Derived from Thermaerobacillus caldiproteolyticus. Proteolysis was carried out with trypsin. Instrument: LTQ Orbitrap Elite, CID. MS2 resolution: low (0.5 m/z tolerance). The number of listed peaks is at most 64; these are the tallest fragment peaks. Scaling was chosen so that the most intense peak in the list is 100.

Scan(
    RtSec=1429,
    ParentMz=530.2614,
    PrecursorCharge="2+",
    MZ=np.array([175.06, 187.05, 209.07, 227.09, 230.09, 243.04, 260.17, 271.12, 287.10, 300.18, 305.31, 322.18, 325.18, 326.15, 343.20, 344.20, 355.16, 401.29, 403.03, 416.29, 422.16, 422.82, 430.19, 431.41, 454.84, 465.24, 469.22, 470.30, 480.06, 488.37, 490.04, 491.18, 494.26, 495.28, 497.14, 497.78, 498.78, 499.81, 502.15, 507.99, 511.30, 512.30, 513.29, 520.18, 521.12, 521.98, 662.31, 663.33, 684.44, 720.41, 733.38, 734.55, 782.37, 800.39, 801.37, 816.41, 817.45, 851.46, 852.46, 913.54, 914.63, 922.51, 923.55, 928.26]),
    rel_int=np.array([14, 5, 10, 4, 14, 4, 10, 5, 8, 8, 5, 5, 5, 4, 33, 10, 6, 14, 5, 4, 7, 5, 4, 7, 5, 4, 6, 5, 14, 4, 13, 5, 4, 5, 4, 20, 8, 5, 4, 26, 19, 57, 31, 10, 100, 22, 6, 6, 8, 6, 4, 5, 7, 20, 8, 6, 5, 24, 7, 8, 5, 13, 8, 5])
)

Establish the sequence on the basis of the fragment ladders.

Precursor at m/z 530.2614 and 2+, hence neutral mass 1058.508 Da.

The y-ion series, read from the C-terminus, with a start of 19.018 (water plus a proton):
y2 260.17: +241.15 = a mass that would fit K/Q + L/I
y 720.41: +460.24 = a gap of unknown composition
y 851.46: +131.05 = M
y 922.51: +71.05 = A
The whole peptide (MH+) lies 137.01 above the last y ion, matching H

b ions read from the N-terminal end; the starting point is a proton (1.007):
b2 209.07: +208.06 = a mass that would fit A + H
b4 469.22: +260.15 = a mass that would fit E + M, or F + L/I, or L/I + M(+15.99), or P + Y
b 800.39: +331.17 = a gap of unknown composition
b 913.54: +113.15 = L/I
MH+ minus water minus the last b ion: 127.96 = K/Q

Across the two ladders, b 469.22 to the complement of y 720.41: 129.11 = E

That gives HAME<331.17>L(K/Q); these steps do not settle the rest. Read L as L or I.

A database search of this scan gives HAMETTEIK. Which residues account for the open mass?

TTE accounts for the 331.17 gap (calc. 331.138).
The peptide's calculated mass is 1058.507 Da.

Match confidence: very strong, 99%
Peaks accounted for: b2 at 209.07, y2 at 260.17, b3-H2O at 322.18, b4 at 469.22, p-H2O++ at 521.12, y6 at 720.41, b7-H2O at 782.37, b7 at 800.39, b7 13C at 801.37, y7 at 851.46, y7 13C at 852.46, b8 at 913.54, b8 13C at 914.63, y8 at 922.51, y8 13C at 923.55